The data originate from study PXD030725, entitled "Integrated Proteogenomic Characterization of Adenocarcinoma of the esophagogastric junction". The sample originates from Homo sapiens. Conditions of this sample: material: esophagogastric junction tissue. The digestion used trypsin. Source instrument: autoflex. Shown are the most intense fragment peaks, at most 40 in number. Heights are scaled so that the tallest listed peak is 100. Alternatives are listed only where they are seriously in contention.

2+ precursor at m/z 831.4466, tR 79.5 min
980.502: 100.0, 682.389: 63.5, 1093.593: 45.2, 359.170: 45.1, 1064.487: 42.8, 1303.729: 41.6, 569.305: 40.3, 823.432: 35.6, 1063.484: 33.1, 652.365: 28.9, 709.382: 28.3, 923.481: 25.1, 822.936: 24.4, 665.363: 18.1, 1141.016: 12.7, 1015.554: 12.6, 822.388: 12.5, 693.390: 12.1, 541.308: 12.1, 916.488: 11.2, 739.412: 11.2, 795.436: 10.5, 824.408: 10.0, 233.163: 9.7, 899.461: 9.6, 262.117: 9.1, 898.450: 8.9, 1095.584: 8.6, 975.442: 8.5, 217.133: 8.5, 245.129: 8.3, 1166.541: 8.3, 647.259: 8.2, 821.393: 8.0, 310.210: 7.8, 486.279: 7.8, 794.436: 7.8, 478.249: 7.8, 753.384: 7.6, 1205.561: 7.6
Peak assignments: 693.390 -> y5, 794.436 -> y6, 923.481 -> y7, 980.502 -> y8, 1093.593 -> y9, 1303.729 -> y11, 652.365 -> y11²⁺, 709.382 -> y12²⁺, 245.129 -> b2, 359.170 -> b3, 569.305 -> b5, 682.389 -> b6, 739.412 -> b7, 665.363 -> b6-NH3, 217.133 -> a2, 541.308 -> a5, 822.936 -> parent-NH3²⁺, 262.117 -> internal FN, 823.432 -> parent-NH3²⁺+i
Sequence: PFNPLLGETYELIR
Probability: 99%
Formula: C78H120N18O22; Calculated monoisotopic mass: 1660.8825 Da; Precursor mass error: -2.3 ppm; Bonds covered: 7 of 13; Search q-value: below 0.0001; Protein: Oxysterol-binding protein-related protein 2 (OSBPL2, Q9H1P3); Protein positions: 151-164; Organism: Homo sapiens; Neutral mass: 1660.879 Da; Residues whose order the peaks leave open: P1-F2, P4-L5, Y10-R14